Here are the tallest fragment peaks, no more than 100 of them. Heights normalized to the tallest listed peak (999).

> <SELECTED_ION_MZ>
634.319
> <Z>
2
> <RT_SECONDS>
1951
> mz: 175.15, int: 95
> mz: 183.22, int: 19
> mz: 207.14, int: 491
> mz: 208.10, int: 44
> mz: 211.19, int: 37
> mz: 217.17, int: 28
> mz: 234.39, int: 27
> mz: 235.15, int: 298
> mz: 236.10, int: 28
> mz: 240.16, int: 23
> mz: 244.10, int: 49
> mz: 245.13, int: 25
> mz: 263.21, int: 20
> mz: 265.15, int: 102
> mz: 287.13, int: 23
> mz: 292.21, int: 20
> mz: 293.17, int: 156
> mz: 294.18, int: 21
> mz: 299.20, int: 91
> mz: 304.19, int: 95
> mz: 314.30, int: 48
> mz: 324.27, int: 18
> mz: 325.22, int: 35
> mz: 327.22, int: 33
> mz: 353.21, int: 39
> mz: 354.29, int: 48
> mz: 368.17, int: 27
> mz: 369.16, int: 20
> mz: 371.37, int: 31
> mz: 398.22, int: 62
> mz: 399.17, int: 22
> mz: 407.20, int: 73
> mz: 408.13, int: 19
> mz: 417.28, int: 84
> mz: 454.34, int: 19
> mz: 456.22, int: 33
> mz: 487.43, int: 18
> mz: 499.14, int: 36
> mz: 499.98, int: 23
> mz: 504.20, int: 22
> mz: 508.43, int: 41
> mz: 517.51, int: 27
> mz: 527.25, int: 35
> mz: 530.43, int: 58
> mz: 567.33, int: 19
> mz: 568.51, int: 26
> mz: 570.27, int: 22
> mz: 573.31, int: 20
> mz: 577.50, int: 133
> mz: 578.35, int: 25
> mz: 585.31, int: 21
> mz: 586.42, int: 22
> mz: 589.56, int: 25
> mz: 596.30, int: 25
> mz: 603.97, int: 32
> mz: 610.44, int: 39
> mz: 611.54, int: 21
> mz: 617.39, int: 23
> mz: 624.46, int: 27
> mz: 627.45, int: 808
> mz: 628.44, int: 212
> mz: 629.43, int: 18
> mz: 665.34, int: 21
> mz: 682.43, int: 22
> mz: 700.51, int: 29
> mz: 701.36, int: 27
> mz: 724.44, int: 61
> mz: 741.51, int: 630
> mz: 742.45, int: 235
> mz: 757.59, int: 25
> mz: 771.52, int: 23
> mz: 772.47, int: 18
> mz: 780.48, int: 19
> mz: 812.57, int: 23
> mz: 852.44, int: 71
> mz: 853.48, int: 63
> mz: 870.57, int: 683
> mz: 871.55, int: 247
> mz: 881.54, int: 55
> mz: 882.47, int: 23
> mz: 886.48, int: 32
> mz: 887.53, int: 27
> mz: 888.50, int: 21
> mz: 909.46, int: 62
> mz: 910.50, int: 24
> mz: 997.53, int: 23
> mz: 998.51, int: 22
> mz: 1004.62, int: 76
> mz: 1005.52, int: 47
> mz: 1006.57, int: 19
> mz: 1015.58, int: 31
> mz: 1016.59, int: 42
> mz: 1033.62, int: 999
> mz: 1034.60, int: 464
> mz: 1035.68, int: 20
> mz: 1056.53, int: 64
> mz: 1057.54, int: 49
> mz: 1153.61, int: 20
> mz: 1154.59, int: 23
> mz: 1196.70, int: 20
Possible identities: {"AYYENPLIER": "99%"}
Modifications: none
Elemental formula: C58H86N14O18
Bond coverage: 8 of 9
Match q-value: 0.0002
Observed mass: 1266.623 Da
Stretches of unproven order: A1-Y2
What each peak is: y1 (175.15), y2 (304.19), y3 (417.28), y4 (530.43), y5 (627.45), y6 (741.51), y7 (870.57), y8 (1033.62), b2 (235.15), b3 (398.22), b4 (527.25), y5-NH3 (610.44), y6-NH3 (724.44), y7-H2O (852.44), y8-H2O (1015.58), y8-NH3 (1016.59), b2-H2O (217.17), a2 (207.14), b3 iso1 (399.17), y5 iso1 (628.44), y6 iso1 (742.45), y7 iso1 (871.55), y8 iso1 (1034.60)

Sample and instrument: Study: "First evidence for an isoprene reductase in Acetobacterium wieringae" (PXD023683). The sample: organism: enrichment culture (Acetobacterium wieringae and Comamonas sp.); material: cells; medium: H2/bicarbonate minimal medium; treatment: isoprene; time: 10 days. The proteins were cleaved with trypsin. The mass spectrometer used was Orbitrap Fusion Lumos, with HCD as the fragmentation method. Low-resolution MS/MS; allow 0.5 m/z on fragment masses.